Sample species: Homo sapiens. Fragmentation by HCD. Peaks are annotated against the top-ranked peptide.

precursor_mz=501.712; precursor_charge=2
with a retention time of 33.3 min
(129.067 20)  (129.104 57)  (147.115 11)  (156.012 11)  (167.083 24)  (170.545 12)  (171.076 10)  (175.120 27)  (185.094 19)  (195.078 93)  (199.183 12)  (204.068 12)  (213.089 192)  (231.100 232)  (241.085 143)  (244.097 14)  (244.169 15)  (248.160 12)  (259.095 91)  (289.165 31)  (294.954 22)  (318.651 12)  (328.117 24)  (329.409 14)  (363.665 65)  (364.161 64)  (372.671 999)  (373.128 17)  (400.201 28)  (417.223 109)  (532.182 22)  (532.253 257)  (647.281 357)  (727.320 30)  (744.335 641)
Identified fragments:
ion	m/z
y1	175.120
int. PD-CO	185.094
int. PD	213.089
a2	231.100
b2-H2O	241.085
int. DQ	244.097
b2	259.095
y2	289.165
int. PDD	328.117
y6-H2O²⁺	363.665
y6-NH3²⁺	364.161
y6²⁺	372.671
y3-NH3	400.201
y3	417.223
y4	532.253
y5	647.281
y6	744.335
Leading candidate: EEPDDQNR (99%)
Modifications: none | Molecular formula: C38H59N13O19 | Calculated mass: 1001.4050 Da | Intensity explained: 89% | Backbone bonds with an ion: 6 of 7 | Source protein: Low affinity immunoglobulin gamma Fc region receptor II-b (FCGR2B, P31994) | Observed mass: 1001.409 Da